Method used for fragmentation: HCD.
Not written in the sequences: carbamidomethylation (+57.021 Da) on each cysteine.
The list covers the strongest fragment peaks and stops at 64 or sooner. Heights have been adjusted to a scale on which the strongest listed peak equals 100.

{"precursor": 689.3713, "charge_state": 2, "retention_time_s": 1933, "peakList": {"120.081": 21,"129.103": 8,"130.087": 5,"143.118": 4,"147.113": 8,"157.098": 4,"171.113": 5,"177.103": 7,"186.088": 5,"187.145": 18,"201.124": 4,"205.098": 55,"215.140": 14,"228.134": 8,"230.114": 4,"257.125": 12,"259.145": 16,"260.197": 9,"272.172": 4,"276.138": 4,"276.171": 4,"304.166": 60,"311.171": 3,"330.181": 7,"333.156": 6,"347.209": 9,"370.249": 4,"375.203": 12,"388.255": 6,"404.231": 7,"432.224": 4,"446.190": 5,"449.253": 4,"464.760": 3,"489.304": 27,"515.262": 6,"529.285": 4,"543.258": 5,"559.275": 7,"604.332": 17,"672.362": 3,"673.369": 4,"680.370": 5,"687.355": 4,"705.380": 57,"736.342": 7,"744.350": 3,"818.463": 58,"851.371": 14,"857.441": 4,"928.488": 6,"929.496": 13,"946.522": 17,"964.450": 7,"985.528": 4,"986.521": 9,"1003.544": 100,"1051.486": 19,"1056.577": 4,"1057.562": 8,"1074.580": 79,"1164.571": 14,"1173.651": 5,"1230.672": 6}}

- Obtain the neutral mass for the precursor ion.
  Multiplying (m/z − 1.00728) by 2 gives a neutral mass of 1376.728 Da.

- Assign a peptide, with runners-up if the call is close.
  FGVAGQLTDTQIK
Conf.: firm
Runners-up: n/a

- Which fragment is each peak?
  120.08: F immonium
129.10: y1-H2O
130.09: y1-NH3
143.12: internal VA-CO
147.11: y1
157.10: internal GV
171.11: internal VA
177.10: a2
186.09: internal GQ
187.15: internal LT-CO
205.10: b2
215.14: internal LT
228.13: internal GVA
230.11: internal TQ
257.13: internal AGQ
260.20: y2
276.17: a3
304.17: b3
347.21: a4
375.20: b4
388.26: y3
404.23: a5
432.22: b5
446.19: internal TDTQ
464.76: y8-H2O^2
489.30: y4
529.29: y10-NH3^2
543.26: b6-NH3
604.33: y5
673.37: b7
680.37: precursor-H2O^2
705.38: y6
818.46: y7
929.50: y8-NH3
946.52: y8
985.53: y9-H2O
986.52: y9-NH3
1003.54: y9
1056.58: y10-H2O
1057.56: y10-NH3
1074.58: y10
1173.65: y11
1230.67: y12

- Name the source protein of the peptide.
  Serine/threonine-protein kinase 24 (STK24, Q9Y6E0), residues 175 to 187; it is shared, with other genes numbering 2.

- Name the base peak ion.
  m/z 1003.544 corresponds to y9, i.e. the last 9 residues (GQLTDTQIK), charge 1+.

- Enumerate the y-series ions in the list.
  y1, y2, y3, y4, y5, y6, y7, y8, y9, y10, y11 and y12.